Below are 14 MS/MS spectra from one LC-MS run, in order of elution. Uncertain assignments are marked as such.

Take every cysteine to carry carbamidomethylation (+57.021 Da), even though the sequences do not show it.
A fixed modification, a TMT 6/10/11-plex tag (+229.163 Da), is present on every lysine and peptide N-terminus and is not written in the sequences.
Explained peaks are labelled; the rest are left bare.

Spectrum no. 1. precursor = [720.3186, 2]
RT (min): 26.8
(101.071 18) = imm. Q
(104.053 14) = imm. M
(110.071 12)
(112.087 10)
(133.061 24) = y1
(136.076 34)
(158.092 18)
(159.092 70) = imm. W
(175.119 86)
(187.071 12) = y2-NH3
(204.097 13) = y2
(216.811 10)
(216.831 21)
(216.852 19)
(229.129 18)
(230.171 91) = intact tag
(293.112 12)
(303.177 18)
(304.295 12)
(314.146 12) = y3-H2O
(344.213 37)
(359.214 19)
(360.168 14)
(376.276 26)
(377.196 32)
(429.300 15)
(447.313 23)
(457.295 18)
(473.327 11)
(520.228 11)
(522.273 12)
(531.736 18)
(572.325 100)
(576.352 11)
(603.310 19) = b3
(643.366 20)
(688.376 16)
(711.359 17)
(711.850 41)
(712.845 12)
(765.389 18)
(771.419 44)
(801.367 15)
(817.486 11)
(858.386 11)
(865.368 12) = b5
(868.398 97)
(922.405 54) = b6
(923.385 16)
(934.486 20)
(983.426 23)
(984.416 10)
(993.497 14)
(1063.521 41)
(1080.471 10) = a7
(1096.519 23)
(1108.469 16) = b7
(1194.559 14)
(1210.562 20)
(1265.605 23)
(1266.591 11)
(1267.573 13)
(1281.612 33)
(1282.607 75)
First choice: CVNM[Oxidation]DGWQAN, probability 0.80 / something else, probability 0.20

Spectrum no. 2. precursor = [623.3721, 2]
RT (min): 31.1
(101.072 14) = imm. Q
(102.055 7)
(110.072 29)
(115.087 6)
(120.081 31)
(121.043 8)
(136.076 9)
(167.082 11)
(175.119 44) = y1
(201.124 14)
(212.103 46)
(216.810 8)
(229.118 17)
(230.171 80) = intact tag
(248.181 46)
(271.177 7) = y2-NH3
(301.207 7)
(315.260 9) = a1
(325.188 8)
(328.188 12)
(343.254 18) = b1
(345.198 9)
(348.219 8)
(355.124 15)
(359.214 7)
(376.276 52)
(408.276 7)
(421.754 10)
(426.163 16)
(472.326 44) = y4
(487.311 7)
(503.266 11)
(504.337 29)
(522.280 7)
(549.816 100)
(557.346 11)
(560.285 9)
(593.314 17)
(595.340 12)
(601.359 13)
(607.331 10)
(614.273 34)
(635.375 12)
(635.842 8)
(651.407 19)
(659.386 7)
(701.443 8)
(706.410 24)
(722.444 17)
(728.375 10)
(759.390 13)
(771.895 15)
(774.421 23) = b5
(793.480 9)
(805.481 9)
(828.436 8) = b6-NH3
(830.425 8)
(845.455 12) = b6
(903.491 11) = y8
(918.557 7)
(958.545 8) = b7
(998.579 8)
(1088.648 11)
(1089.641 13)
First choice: ITQSN[Deamidated]AILR, probability 0.98
PTMs: deamidation on N5
Precursor error: +0.4 ppm
Intensity explained: 25%
Bonds covered: 5 of 8

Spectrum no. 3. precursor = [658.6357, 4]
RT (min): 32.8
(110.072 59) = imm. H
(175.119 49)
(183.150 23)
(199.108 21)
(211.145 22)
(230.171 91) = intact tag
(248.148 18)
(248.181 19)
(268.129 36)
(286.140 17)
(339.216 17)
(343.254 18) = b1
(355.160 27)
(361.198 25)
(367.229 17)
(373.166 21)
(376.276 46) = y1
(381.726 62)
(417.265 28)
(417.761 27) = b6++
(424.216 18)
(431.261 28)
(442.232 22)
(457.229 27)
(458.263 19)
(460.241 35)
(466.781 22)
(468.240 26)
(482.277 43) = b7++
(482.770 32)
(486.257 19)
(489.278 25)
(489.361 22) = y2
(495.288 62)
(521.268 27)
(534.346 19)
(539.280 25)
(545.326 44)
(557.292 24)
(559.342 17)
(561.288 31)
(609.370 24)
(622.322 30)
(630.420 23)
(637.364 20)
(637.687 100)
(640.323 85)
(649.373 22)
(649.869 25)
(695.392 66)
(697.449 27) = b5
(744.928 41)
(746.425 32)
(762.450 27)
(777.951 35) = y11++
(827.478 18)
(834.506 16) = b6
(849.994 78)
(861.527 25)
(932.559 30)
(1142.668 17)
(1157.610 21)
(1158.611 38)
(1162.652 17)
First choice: LTPGVHELPVQQPEHHILK selected as M+1, probability 0.75 / something else, probability 0.25

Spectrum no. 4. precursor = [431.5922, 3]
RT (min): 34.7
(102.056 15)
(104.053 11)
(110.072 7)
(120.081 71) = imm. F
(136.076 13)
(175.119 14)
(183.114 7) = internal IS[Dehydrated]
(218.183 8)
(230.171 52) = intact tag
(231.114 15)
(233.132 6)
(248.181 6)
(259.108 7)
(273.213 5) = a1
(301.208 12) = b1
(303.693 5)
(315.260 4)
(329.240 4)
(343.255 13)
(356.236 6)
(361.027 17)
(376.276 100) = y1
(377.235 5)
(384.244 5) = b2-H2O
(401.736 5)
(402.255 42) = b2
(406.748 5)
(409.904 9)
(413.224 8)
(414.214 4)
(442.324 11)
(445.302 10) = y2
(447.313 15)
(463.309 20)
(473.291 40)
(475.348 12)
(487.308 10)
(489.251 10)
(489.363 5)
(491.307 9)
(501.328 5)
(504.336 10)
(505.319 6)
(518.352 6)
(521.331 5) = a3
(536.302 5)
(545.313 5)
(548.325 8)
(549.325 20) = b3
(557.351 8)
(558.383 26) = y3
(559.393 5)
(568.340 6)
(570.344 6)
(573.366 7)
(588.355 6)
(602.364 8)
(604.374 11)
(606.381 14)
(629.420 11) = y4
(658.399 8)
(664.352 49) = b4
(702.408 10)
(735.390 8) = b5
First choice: ATFDAIS[Dehydrated]K, probability 0.45 / something else, probability 0.55

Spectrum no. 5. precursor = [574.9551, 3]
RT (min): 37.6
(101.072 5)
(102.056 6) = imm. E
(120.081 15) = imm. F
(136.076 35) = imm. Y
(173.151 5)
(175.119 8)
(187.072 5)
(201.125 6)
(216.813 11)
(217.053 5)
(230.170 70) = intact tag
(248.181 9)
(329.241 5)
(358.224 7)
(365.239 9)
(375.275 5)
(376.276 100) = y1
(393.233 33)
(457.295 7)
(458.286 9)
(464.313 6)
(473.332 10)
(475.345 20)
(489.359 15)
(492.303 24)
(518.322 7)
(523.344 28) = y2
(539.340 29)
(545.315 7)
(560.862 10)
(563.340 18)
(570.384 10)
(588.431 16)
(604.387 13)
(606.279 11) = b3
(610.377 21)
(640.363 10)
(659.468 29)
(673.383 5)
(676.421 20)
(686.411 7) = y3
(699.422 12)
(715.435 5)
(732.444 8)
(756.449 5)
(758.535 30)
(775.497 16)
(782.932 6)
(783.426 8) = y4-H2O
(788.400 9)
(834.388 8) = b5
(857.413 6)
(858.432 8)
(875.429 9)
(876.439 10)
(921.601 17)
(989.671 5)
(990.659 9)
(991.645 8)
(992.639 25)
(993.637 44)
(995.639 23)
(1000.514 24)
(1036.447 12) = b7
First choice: ECSLDSDYFK selected as M+1, probability 0.99
PTMs: only the fixed ones
Intensity explained: 31%
Bonds covered: 5 of 9

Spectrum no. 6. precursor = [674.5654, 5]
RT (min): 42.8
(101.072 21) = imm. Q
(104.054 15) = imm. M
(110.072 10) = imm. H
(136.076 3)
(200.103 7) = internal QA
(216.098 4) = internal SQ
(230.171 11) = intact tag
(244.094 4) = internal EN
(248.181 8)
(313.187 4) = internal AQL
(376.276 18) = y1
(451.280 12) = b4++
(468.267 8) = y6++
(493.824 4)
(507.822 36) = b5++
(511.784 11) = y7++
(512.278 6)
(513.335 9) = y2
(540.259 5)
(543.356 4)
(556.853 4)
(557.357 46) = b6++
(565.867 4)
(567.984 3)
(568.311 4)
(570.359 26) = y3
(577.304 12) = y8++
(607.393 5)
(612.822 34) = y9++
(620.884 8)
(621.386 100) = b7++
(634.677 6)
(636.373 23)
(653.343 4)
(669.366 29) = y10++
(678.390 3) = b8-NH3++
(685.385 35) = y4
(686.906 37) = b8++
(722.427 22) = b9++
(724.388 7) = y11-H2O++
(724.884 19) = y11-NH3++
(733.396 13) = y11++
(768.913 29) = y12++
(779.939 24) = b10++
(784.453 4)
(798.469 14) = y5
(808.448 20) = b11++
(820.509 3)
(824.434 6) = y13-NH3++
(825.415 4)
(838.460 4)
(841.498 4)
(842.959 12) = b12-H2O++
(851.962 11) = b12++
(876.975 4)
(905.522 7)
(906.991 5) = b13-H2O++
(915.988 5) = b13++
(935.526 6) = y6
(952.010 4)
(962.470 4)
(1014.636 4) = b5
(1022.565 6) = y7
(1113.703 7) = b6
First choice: KENALVQMADGSQAQLAMSHLN[Deamidated]GHK selected as M+2, probability 0.90
PTMs: deamidation on N22
Intensity explained: 84%
Bonds covered: 21 of 24

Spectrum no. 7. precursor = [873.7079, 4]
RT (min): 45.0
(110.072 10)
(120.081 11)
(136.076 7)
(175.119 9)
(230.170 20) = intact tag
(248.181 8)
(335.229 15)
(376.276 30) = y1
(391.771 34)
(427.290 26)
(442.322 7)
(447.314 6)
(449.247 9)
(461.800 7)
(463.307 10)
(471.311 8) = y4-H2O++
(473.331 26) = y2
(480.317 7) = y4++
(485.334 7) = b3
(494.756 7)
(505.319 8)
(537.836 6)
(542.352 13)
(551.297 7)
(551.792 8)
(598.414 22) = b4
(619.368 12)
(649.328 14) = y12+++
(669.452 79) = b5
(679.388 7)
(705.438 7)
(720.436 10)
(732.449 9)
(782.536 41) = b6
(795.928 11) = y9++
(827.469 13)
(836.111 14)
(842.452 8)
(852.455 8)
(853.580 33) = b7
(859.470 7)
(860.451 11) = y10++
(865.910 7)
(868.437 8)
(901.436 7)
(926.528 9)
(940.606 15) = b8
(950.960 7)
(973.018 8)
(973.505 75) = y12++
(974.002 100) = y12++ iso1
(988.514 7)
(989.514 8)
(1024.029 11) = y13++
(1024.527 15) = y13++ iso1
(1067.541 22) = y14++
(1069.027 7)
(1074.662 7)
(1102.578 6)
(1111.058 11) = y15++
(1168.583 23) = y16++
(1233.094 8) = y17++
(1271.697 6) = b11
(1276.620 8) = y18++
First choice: LAALALASSEN[Deamidated]SSTPEECEEVNEKPK, probability 0.90
PTMs: deamidation on N11
Precursor error: +1.9 ppm
Intensity explained: 61%
Bonds covered: 17 of 25

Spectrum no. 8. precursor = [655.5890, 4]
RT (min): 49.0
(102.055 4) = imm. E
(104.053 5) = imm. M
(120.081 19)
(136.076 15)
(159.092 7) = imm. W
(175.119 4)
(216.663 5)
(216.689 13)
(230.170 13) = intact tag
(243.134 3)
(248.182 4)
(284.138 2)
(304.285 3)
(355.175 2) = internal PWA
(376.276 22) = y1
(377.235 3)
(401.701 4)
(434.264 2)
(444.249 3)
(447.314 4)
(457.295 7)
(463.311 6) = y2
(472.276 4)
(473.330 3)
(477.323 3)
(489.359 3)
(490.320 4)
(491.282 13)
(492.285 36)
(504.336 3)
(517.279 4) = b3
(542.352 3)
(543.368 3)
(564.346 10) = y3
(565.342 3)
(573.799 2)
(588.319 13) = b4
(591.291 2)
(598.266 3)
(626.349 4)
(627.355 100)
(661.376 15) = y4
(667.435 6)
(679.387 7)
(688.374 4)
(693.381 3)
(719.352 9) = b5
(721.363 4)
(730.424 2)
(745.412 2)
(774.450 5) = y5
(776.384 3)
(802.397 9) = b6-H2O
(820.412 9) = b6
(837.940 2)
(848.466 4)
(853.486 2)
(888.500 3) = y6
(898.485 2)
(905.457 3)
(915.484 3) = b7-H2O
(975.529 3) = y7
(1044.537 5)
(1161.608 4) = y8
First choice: GETAMTINGPWAWSNID[Dehydrated]TSK, probability 0.75 / GETAMTINGPWAWSNIDT[Dehydrated]SK, probability 0.10 / something else, probability 0.15
Too few site-determining ions to place the modification firmly.

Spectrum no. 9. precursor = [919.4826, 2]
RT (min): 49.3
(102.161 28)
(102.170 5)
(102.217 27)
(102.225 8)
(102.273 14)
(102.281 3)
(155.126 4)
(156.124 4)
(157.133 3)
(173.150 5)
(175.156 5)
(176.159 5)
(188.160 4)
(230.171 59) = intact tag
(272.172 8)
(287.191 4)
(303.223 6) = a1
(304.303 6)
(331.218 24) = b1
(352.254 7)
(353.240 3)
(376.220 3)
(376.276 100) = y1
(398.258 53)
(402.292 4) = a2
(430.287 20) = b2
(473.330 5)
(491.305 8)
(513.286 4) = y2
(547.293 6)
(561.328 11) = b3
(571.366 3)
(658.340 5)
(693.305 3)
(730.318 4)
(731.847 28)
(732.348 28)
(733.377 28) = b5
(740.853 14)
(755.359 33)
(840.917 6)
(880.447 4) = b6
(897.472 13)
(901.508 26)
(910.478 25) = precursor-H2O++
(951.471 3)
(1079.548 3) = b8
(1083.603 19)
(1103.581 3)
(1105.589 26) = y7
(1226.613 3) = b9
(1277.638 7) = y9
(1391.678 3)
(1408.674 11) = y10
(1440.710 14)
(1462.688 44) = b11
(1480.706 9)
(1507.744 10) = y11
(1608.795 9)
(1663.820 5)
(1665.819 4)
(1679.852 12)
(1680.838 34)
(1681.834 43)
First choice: TVMGDFAQFVDK plus a sodium ion in place of a proton (+21.982 Da), site not determined, probability 0.90

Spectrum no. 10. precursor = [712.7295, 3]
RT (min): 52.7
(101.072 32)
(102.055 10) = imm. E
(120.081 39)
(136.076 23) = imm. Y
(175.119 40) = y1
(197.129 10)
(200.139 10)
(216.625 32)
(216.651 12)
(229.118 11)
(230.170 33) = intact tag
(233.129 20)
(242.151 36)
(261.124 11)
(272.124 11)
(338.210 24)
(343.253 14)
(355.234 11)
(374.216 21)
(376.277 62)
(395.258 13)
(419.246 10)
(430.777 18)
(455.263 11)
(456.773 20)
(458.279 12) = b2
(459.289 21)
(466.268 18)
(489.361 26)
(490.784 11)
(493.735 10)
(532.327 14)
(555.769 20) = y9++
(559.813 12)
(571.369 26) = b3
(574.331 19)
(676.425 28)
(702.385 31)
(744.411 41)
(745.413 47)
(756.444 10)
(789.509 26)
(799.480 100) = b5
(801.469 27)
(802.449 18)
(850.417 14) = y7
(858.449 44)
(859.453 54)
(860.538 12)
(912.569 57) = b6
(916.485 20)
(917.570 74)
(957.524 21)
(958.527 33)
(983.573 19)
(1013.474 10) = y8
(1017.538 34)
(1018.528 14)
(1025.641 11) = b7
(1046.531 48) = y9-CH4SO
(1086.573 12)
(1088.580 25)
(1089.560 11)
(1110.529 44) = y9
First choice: EVILDLIPYDNIM[Oxidation]VSR selected as M+1, probability 0.99
PTMs: oxidation on M13
Intensity explained: 28%
Bonds covered: 8 of 15

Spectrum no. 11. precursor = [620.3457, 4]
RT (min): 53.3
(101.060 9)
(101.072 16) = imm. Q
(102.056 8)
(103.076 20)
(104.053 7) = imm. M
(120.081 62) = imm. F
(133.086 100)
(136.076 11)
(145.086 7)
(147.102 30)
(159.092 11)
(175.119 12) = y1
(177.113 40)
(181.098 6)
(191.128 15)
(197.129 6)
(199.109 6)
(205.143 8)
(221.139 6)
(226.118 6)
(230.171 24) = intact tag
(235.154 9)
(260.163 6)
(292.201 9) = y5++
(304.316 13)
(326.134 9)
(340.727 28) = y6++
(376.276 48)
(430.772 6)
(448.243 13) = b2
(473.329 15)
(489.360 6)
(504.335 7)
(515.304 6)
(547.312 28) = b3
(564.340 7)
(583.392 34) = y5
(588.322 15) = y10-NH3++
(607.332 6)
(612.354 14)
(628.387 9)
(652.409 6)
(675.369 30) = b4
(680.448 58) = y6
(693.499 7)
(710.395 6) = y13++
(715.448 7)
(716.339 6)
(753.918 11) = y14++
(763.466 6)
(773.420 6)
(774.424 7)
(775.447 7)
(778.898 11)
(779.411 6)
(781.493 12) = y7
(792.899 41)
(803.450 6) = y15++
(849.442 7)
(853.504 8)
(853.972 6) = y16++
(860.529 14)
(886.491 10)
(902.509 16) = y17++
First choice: MSVQPTVSLGGFEITPPVVLR with a sodium ion in place of a proton (+21.982 Da) (unlocalised), probability 0.90

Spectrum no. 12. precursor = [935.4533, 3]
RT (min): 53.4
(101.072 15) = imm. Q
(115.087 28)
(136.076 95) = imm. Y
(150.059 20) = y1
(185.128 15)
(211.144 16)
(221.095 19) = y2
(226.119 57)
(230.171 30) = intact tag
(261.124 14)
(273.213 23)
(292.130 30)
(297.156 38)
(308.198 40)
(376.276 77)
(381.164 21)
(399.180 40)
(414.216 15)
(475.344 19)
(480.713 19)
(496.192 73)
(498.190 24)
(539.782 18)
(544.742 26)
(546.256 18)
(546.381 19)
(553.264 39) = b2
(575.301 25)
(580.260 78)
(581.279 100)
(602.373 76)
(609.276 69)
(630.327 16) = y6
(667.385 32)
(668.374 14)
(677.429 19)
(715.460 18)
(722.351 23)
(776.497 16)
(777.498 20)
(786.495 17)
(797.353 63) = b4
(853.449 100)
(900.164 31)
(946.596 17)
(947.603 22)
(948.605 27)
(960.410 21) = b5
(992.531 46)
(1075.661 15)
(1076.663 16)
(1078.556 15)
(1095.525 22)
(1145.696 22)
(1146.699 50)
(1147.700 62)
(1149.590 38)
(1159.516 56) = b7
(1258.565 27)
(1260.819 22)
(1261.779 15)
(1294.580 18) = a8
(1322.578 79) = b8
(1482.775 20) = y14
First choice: YCPM[Oxidation]YQAYPPLPYVGEPQALAM, probability 0.80 / YCP[Oxidation]MYQAYPPLPYVGEPQALAM, probability 0.10
Too few site-determining ions to place the modification firmly.

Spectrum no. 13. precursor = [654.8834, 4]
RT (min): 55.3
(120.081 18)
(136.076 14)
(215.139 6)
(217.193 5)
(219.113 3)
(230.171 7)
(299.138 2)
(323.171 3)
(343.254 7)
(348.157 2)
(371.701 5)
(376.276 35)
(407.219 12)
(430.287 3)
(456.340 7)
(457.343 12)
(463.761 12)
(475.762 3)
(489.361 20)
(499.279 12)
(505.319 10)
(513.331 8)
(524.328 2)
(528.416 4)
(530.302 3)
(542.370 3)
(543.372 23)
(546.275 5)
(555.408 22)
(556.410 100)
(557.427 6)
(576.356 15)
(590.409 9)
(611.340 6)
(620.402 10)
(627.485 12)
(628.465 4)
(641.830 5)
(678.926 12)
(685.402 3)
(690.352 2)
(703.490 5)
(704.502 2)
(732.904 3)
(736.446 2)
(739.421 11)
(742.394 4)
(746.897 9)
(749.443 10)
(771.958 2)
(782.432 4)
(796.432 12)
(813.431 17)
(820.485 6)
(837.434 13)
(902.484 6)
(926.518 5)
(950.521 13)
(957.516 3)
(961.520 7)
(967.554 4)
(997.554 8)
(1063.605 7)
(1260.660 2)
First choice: no confident match

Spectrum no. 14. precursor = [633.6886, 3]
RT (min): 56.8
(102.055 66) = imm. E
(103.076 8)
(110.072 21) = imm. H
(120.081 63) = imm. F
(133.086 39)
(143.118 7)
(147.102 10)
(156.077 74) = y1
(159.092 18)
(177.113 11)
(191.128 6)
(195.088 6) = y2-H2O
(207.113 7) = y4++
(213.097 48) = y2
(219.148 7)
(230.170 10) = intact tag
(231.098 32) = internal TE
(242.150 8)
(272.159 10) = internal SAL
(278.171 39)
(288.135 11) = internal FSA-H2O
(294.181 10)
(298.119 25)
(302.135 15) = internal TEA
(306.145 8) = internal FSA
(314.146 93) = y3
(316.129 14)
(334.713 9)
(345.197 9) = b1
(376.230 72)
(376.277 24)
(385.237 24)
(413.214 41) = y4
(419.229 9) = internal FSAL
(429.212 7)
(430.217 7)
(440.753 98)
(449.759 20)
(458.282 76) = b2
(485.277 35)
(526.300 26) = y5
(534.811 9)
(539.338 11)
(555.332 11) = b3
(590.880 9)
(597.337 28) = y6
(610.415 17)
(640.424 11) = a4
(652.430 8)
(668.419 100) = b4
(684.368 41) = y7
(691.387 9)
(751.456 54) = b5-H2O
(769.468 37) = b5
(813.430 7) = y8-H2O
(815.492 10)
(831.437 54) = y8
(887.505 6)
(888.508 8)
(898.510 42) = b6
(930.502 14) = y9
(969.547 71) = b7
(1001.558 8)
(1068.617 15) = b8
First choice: DLPITEAVFSALVTGH, probability 0.99
PTMs: only the fixed ones
Precursor error: +4.6 ppm
Intensity explained: 65%
Bonds covered: 15 of 15
Termini: one end was not made by the enzyme

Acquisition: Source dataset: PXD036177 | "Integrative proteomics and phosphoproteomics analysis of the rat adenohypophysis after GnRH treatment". Source species: Rattus norvegicus. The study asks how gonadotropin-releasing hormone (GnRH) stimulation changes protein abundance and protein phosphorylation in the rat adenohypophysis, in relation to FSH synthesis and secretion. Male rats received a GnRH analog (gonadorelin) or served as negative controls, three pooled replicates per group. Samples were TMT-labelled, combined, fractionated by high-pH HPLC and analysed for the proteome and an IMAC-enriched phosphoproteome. Proteins were proteolysed with trypsin. Peptides were fragmented with HCD and the spectra were recorded on Q Exactive HF.